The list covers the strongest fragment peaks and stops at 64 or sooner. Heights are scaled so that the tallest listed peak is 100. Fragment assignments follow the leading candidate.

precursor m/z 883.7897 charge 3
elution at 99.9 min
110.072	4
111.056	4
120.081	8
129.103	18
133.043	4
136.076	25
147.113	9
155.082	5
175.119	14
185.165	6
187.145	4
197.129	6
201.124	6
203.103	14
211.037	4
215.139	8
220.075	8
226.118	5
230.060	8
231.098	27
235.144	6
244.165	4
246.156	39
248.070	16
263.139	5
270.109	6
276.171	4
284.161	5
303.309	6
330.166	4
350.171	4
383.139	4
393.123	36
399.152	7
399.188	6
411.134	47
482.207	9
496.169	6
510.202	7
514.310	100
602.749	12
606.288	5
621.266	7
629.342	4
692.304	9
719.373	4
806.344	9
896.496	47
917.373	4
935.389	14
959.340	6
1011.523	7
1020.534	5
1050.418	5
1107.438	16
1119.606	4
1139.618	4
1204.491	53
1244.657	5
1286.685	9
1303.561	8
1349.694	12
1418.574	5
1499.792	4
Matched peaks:
| m/z | ion |
|---|---|
| 175.119 | y1 +R |
| 514.310 | y4 +PNK |
| 629.342 | y5 +D |
| 896.496 | y8 +PVA |
| 1011.523 | y9 +D |
| 1139.618 | y10 +K |
| 1286.685 | y11 +F |
| 1499.792 | y13 +NV |
| 248.070 | b2 +C[+57.0215]S |
| 411.134 | b3 +Y |
| 510.202 | b4 +V |
| 230.060 | b2-H2O |
| 393.123 | b3-H2O |
| 692.304 | b6-H2O |
| 806.344 | b7-H2O |
| 133.043 | a1 |
| 220.075 | a2 |
| 383.139 | a3 |
| 482.207 | a4 |
| 197.129 | internal-PV |
| 201.124 | internal-VT |
| 235.144 | internal-YV-CO |
| 263.139 | internal-YV |
| 276.171 | internal-FK |
| 350.171 | internal-SYV |
| 120.081 | Imm-F |
| 136.076 | Imm-Y |
Likeliest peptide: C[+57.0215]SYVVTNGLGVNVFKDPVADPNKR
Match confidence: highly likely
Chemical formula: C116H185N33O36S
Cleavages seen: 11 of 23
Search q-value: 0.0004
Protein match: Nicotinamide phosphoribosyltransferase (Nampt, Q99KQ4)
Measured neutral mass: 2648.347 Da
Looks chimeric with: TEVSLTLTNKFDVPGDENAEMDAR (3+, m/z 884.75): b2 231.098, y2 246.156, b3 330.166, y5 621.266, y8 935.389, y9 1050.418, y10 1107.438, y11 1204.491, y12 1303.561, b12 1349.694

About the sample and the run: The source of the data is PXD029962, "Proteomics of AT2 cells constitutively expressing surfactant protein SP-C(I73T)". The analysed material came from Mus musculus. Proteomic comparison of isolated lung alveolar type 2 cells from postnatal day 21 mice. Mice carry the surfactant protein C I73T knock-in mutation, with or without AT2-specific Emc3 deletion, and are compared with controls. The aim is to see how Emc3 loss changes the proteome altered by the mutation. Proteins were cut into peptides with trypsin. Run on Q Exactive HF, fragmented with HCD.